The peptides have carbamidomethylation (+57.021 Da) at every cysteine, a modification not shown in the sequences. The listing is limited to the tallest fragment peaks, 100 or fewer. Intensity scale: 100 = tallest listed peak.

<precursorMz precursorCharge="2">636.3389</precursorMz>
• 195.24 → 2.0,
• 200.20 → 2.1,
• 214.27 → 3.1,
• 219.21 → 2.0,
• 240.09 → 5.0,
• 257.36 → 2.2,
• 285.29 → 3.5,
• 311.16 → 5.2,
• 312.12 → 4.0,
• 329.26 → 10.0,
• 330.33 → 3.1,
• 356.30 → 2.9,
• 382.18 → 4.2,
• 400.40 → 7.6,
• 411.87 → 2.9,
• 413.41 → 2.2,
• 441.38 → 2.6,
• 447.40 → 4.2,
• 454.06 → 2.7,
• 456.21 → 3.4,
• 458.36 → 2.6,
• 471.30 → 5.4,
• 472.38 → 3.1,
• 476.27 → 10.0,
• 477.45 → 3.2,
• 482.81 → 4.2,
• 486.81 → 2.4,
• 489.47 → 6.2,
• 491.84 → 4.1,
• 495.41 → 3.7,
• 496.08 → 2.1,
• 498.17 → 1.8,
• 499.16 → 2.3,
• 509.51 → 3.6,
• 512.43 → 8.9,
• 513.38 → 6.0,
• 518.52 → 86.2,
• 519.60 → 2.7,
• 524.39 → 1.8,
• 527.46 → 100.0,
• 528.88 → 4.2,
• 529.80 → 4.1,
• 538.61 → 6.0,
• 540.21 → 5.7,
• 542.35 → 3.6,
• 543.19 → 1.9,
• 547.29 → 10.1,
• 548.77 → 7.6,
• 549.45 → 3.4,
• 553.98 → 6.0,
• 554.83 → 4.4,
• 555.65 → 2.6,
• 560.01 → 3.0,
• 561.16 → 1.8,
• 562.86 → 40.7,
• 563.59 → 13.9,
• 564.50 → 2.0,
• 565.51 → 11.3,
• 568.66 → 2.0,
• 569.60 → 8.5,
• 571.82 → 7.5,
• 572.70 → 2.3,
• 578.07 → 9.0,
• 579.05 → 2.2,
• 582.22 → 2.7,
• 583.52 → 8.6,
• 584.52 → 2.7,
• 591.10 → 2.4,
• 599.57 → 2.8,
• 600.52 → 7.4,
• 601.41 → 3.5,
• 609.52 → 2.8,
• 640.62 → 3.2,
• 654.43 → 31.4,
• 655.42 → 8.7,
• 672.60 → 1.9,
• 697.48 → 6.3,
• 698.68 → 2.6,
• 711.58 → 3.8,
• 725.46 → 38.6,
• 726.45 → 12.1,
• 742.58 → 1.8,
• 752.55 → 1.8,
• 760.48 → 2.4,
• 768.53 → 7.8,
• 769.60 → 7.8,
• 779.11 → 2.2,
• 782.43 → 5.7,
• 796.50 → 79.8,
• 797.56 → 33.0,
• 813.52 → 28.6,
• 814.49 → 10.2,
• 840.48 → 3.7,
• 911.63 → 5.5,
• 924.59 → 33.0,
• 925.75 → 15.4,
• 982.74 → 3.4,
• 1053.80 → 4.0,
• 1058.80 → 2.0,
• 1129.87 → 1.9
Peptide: AAAAARAAAAKEAE
Assignment confidence: 99%
Mods: none
Theoretical neutral mass: 1270.6630 Da
Error: +0.2 ppm
Intensity explained: 54%
Protein's organism: Schizosaccharomyces pombe
Neutral mass: 1270.663 Da
Residues the ladder does not order: none
Assigned peaks:
y2 219.21
y4 476.27
y5 547.29
y8 760.48
b3 214.27
b4 285.29
b5 356.30
b6 512.43
b7 583.52
b8 654.43
b9 725.46
b10 796.50
b11 924.59
b12^2+ 527.46
b13^2+ 562.86
b6-NH3 495.41
a9 697.48
a10 768.53
y12^2+ or b7-H2O 565.51
y4 13C 477.45
b7 13C 584.52
b8 13C 655.42
b9 13C 726.45
b10 13C 797.56
b11 13C 925.75

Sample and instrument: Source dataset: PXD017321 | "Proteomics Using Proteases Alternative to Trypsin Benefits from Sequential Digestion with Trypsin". The biological material was derived from Schizosaccharomyces pombe OY26. Recorded for this sample: strain: oy26; material: whole cell lysate; extract: in-gel digest with GluC. The digest was prepared with Glu-C. Acquisition details: instrument LTQ Orbitrap Elite, fragmentation CID. Fragments were measured at unit resolution, so match them within 0.5 m/z.